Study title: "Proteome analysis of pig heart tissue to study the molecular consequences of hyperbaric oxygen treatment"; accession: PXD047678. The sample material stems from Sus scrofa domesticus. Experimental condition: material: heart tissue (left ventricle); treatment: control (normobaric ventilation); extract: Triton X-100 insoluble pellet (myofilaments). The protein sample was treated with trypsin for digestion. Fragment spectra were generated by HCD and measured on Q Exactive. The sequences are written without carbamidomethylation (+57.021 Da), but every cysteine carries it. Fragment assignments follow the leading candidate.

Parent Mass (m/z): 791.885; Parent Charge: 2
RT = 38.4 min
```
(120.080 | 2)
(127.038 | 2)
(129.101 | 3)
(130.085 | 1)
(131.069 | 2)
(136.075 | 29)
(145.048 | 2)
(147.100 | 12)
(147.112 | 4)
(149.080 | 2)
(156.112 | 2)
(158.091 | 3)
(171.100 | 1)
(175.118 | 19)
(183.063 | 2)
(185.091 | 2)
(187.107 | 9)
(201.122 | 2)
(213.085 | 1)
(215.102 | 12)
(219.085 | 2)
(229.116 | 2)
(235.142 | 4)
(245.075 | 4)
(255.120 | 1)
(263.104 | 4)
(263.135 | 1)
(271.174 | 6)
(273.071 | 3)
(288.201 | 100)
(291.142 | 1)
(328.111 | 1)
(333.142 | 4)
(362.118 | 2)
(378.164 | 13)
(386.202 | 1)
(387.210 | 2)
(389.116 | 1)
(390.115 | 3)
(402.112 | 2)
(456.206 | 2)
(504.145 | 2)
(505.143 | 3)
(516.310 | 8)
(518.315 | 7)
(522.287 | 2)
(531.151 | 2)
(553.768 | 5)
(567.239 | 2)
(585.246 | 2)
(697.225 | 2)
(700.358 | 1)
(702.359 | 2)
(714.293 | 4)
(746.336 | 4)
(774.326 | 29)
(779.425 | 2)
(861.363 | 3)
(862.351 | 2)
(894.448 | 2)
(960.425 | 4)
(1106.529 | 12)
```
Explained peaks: imm. F (120.080) | y1-H2O (129.101) | y1-NH3 (130.085) | imm. Y (136.075) | y1 (147.112) | a2 (187.107) | b2 (215.102) | internal-PDD (328.111) | b3 (378.164) | internal-PDDK (456.206) | y4 (522.287) | y9^2 (553.768) | internal-PDDKE (585.246) | internal-PDDKEE (714.293) | y6 (779.425) | y7 (894.448) | y9 (1106.529)
Best candidate: DVYVPDDKEEFVK (99%)
PTMs: none; Chemical formula: C72H107N15O25; Bond coverage: 7 of 12; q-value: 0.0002; Order not shown by the fragments: D1-V2, P5-D6, K8-E9, E10-V12